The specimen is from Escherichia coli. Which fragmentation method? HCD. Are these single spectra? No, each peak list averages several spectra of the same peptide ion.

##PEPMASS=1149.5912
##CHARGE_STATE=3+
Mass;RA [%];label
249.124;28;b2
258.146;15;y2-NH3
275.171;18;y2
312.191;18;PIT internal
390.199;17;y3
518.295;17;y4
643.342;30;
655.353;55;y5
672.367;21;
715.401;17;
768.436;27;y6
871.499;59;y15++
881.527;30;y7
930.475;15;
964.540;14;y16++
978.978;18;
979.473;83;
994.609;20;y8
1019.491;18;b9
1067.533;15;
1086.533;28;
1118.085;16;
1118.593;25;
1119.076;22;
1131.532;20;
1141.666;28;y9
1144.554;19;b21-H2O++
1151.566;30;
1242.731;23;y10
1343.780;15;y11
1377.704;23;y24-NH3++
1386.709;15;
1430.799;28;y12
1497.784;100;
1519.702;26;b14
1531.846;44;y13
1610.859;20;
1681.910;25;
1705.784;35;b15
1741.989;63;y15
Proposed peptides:
1. TFAQDLTNQKGEDAWPITSTTFILIHKDQK (99%)
Modified residues: none; Formula: C155H240N40O49; Calculated monoisotopic mass: 3445.7518 Da; Taxon: Escherichia coli; Stretches of unproven order: T1-F2, A3-Q9, K10-A14, P16-I17, Q29-K30